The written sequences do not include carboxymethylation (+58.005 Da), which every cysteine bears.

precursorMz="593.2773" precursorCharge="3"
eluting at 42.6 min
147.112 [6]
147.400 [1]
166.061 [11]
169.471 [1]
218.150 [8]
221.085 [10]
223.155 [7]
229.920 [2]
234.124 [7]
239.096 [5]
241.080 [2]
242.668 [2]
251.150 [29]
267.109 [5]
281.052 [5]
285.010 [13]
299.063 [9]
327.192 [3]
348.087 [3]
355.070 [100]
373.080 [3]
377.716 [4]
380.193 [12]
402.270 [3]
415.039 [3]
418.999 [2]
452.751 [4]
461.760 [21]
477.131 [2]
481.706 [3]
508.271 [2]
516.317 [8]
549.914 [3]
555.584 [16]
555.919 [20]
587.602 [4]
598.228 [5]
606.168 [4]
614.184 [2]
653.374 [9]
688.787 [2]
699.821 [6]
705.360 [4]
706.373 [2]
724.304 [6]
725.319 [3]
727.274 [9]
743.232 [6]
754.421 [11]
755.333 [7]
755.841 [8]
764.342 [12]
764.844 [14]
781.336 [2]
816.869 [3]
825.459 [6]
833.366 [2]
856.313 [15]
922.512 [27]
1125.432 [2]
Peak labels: [(147.112, "y1"), (218.150, "y2"), (402.270, "y4"), (516.317, "y5"), (653.374, "y6"), (327.192, "y6(2+)"), (754.421, "y7"), (377.716, "y7(2+)"), (825.459, "y8"), (922.512, "y9"), (461.760, "y9(2+)"), (699.821, "y13(2+)"), (764.342, "y14(2+)"), (555.584, "y15(3+)"), (251.150, "b2"), (380.193, "b3"), (598.228, "b5"), (727.274, "b6"), (856.313, "b7"), (688.787, "b12(2+)"), (724.304, "b13(2+)"), (452.751, "y9-H2O(2+)"), (755.333, "y14-H2O(2+)"), (755.841, "y14-NH3(2+)"), (223.155, "a2"), (587.602, "p-NH3(3+)"), (267.109, "HE internal"), (348.087, "EGC internal"), (477.131, "EGCE internal"), (555.919, "y15(3+) iso1"), (764.844, "y14(2+) iso1")]
Leading candidate: IHEGCEEPATHNALAK
Assignment confidence: firm, 99%
Elemental formula: C74H116N22O27S; Calculated mass: 1776.8101 Da; Precursor error: -0.0 ppm; Intensity explained: 57%; Backbone bonds with an ion: 14 of 15; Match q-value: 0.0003; Residues the ladder does not order: G4-C5

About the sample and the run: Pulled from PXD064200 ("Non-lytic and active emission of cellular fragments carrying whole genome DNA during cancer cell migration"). The sample was sourced from Mus musculus. The study characterises large non-lytic cellular fragments, termed motile vesicles (MoVes), released by migrating cancer cells, and asks whether they carry genomic DNA and distinct proteins. Vesicle proteins isolated from the conditioned medium of mouse 4T1 breast cancer cells were profiled by LC-MS/MS. Only one run is deposited here, so no comparisons are supported. Proteins were digested with trypsin. MS used: Orbitrap Fusion.